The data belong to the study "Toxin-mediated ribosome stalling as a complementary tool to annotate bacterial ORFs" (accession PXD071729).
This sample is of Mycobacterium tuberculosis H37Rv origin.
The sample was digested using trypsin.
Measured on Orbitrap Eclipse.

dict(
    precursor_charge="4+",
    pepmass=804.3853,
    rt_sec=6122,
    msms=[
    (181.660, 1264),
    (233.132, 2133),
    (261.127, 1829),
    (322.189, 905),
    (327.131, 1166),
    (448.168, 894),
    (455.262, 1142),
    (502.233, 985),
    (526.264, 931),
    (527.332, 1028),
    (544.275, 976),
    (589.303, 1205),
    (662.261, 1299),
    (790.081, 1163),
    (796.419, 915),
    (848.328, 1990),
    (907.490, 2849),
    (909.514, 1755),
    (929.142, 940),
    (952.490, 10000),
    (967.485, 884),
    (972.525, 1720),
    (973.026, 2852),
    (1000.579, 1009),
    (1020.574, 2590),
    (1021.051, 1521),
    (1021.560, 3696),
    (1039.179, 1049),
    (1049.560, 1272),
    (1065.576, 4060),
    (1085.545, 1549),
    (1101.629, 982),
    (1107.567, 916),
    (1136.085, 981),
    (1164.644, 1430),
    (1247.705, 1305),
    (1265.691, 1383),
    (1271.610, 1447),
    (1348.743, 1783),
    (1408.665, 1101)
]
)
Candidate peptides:
1. M[Oxidation]HYVDEGPGDGPPIVLLHGEPTWSYLYR	fairly confident, 90%
Mods: oxidation on M1
Molecular formula: C148H212N36O43S
Theoretical neutral mass: 3213.5230 Da
Precursor error: -3.4 ppm
Share of listed intensity explained: 23%
Bonds covered: 9 of 27
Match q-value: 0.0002
Measured neutral mass: 3213.512 Da
Order not fixed by the main ion series: M1-Y3, V4-D5, E6-G7, P8-D10, P13-L17, G19-E20, P21-R28
Identified fragments:
1085.545 y8
1271.610 y10
1408.665 y11
972.525 y16^2
1021.051 y17^2
1049.560 y18^2
448.168 b3
662.261 b5
848.328 b7
973.026 y16^2 M+1